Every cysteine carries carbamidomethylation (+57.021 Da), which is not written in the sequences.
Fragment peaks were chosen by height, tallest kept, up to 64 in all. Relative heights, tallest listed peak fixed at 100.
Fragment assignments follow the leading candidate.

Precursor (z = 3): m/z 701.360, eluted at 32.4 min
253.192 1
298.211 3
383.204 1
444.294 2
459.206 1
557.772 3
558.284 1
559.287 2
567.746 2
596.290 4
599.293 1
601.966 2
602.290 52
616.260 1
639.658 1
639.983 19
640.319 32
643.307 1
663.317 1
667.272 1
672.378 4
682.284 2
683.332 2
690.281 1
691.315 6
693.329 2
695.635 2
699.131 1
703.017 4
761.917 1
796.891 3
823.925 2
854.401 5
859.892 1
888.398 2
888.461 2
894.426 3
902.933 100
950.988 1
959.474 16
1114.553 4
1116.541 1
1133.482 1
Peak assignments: 444.29 is y4 | 672.38 is y6 | 888.46 is y8 | 1114.55 is y10 | 557.77 is y10^2+ | 683.33 is y12^2+ | 796.89 is y14^2+ | 854.40 is y15^2+ | 902.93 is y16^2+ | 602.29 is y16^3+ | 959.47 is y17^2+ | 639.98 is y17^3+ | 298.21 is b3 | 894.43 is y16-NH3^2+ | 599.29 is b11-NH3^2+ | 691.32 is int PN[Deamidated]NINH | 640.32 is y17^3+ isotope
Match: AIIPN[Deamidated]NINHPESEPMIVGR - high, 90%; or AIIPNN[Deamidated]INHPESEPMIVGR - very low, 5%
The doubt is over which residue is modified.
Modifications: deamidation on N5
Elemental formula: C91H148N26O29S
Monoisotopic mass: 2101.0626 Da
Bond coverage: 9 of 18

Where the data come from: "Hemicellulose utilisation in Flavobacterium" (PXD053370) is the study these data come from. The sample comes from Flavobacterium sp. F52. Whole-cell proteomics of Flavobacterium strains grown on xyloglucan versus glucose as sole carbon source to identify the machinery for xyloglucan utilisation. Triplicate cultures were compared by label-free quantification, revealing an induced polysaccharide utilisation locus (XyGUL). Conditions of this sample: material: whole cells; medium: minimal A medium with glucose. Digestion of the proteins employed trypsin. Data were collected on Orbitrap Fusion.